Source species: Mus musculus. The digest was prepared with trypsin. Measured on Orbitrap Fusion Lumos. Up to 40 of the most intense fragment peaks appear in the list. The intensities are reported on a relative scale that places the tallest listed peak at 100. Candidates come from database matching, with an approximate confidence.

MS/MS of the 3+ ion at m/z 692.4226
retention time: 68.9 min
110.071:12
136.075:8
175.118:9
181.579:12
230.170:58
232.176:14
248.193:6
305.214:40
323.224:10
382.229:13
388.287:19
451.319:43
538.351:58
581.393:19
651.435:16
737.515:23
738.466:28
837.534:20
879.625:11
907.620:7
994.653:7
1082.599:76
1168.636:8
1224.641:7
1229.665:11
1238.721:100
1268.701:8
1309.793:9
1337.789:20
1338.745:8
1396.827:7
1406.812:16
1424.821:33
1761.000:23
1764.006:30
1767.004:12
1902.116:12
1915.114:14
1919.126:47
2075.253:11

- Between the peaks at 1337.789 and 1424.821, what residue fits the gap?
  Taking the difference yields 87.032, in agreement with serine (S), residue mass 87.032.

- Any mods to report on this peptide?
  Yes. To report: a TMTpro tag on the N-terminus, a TMTpro tag on K1 and a TMTpro tag on K11.

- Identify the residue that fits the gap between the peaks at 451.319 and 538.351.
  Here the gap is 87.032, a match for serine (S) with its residue mass of 87.032.

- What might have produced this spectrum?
  1) [TMTpro]-K[TMTpro]GLSEDVSISK[TMTpro] (0.99)

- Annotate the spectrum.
  451.319 y1; 538.351 y2; 651.435 y3; 738.466 y4; 837.534 y5; 1168.636 y8; 1338.745 y10; 737.515 b1; 907.620 b3; 994.653 b4; 1238.721 b6; 1337.789 b7; 1424.821 b8; 1406.812 b8-H2O; 879.625 a3; 1309.793 a7; 1396.827 a8; 2075.253 precursor; 305.214 intact tag